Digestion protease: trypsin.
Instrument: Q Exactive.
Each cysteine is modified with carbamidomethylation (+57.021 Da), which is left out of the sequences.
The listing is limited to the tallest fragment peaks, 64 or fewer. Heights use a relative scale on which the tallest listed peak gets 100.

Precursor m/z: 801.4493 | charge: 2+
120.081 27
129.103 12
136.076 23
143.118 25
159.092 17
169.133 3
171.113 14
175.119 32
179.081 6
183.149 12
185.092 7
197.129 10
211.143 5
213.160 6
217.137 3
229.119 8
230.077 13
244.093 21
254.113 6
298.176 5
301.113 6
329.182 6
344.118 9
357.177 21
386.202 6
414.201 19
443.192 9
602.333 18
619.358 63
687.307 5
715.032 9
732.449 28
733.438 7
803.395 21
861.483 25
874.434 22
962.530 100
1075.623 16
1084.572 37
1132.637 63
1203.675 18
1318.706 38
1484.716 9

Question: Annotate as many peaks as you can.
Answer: y1 +R at 175.119; y5 at 619.358; y6 +I at 732.449; y7 +E at 861.483; y8 +T at 962.530; y9 +I at 1075.623; y10 +G at 1132.637; y11 +A at 1203.675; y12 +D at 1318.706; b2 +GL at 171.113; a2 at 143.118; internal IP-CO at 183.149; internal PS at 185.092; internal IP at 211.143; internal ID at 229.119; internal DAG at 244.093; internal IPS at 298.176; internal IDAG at 357.177; F immonium at 120.081

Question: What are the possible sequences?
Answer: GLIDAGITEIPSIFR (almost certain)